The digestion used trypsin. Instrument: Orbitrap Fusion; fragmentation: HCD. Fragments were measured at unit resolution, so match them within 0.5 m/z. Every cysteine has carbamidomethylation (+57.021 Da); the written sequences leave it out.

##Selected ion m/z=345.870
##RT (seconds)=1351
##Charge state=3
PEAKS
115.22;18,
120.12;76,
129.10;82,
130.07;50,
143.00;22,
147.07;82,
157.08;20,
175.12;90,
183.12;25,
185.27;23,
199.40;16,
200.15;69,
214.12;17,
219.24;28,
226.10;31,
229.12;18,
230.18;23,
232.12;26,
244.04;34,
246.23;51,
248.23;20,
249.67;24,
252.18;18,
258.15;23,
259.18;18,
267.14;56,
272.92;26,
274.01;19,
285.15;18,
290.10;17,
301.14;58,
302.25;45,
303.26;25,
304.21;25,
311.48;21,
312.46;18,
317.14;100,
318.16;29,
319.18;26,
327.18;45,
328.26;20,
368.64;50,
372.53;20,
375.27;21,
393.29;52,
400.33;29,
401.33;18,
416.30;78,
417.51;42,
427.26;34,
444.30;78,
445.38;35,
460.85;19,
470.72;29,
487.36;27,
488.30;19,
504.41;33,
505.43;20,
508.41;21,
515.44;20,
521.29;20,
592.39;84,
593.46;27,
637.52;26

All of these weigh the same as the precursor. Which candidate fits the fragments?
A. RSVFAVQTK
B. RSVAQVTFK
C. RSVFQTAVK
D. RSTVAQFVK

Option D. Matching b and y ions: 5 for A, 4 for B, 6 for C and 10 for D.

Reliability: high, 99%
What each peak is: 120.12 is immonium F, 129.10 is y1-H2O or a1, 147.07 is y1, 246.23 is y2, 258.15 is b5^2, 317.14 is a3, 327.18 is b3-H2O, 375.27 is y3-H2O, 393.29 is y3, 444.30 is b4, 521.29 is y4, 592.39 is y5, 593.46 is y5 13C